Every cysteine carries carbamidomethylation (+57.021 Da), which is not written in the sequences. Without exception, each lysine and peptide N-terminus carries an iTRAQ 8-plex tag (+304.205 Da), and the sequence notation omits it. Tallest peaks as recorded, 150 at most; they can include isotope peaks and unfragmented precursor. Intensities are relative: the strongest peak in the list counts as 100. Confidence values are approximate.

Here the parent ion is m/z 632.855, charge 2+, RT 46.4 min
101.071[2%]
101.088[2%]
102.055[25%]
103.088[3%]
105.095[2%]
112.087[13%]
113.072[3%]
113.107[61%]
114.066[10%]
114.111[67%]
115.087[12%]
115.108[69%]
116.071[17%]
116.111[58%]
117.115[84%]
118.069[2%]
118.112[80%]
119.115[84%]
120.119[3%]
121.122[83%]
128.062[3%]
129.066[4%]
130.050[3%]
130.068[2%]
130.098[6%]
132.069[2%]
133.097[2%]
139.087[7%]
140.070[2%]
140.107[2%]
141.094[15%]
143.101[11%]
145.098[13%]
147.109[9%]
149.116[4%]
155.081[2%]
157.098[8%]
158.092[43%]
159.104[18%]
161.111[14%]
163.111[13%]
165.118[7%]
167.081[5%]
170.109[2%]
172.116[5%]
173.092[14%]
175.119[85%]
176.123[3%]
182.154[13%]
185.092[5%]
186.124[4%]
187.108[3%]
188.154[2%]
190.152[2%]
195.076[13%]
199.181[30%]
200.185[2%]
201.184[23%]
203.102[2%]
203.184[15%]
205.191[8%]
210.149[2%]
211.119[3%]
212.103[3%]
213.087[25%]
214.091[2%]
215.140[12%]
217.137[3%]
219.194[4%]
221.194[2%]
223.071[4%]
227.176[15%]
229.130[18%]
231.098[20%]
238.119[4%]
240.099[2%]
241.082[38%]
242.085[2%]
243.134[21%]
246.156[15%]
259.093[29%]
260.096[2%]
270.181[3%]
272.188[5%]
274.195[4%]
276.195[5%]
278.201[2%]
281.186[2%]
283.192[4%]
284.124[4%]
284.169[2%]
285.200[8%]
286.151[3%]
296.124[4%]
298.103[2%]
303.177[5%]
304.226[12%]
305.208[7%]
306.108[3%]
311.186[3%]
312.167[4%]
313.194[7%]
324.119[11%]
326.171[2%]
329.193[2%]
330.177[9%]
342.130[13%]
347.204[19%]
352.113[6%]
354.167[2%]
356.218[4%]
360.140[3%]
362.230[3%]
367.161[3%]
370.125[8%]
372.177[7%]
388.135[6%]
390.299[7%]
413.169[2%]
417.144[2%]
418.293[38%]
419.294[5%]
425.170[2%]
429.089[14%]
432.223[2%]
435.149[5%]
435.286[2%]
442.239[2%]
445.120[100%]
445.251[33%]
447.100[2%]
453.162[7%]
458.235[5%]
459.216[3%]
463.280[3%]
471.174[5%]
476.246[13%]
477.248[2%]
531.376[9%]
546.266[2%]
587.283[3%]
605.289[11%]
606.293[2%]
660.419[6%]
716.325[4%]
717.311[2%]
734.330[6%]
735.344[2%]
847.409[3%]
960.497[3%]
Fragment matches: 175.119 y1 | 117.115 reporter ion | 119.115 reporter ion | 121.122 reporter ion | 118.112 reporter ion | 115.108 reporter ion | 114.111 reporter ion | 113.107 reporter ion | 116.111 reporter ion | 158.092 y1-17 | 418.293 b1 | 102.055 Imm-E | 347.204 y3 | 229.130 y2-17 | 246.156 y2 | 342.130 EET-18 internal | 476.246 y4 | 112.087 Imm-R-17 | 605.289 y5 | 531.376 b2 | 330.177 y3-17 | 370.125 EEE-18 internal | 390.299 a1 | 305.208 cleaved tag | 372.177 IEE internal | 660.419 b3 | 734.330 y6 | 388.135 EEE internal | 419.294 b1 13C | 458.235 y4-18 | 716.325 y6-18 | 176.123 y1 13C | 847.409 y7 | 587.283 y5-18 | 120.119 reporter ion | 459.216 y4-17 | 360.140 EET internal | 477.248 y4 13C | 329.193 y3-18 | 735.344 y6 13C | 354.167 IEE-18 internal | 717.311 y6-17 | 606.293 y5 13C
Putative peptide: LIEEETAR
Confidence: high, 99%
Other contenders: none
Modifications: only the fixed ones
Explained intensity: 54%
Bonds covered: 7 of 7
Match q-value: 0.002
From protein: Arginine and glutamate-rich protein 1 (Arglu1, Q5BJT0)
Position in protein: 123-130

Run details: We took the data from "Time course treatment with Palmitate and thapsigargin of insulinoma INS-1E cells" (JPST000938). The material is from Rattus rattus. Recorded for this sample: material: INS-1E insulinoma cells; strain: INS-1E. The digest was prepared with trypsin. Which instrument and fragmentation? LTQ Orbitrap Velos and HCD.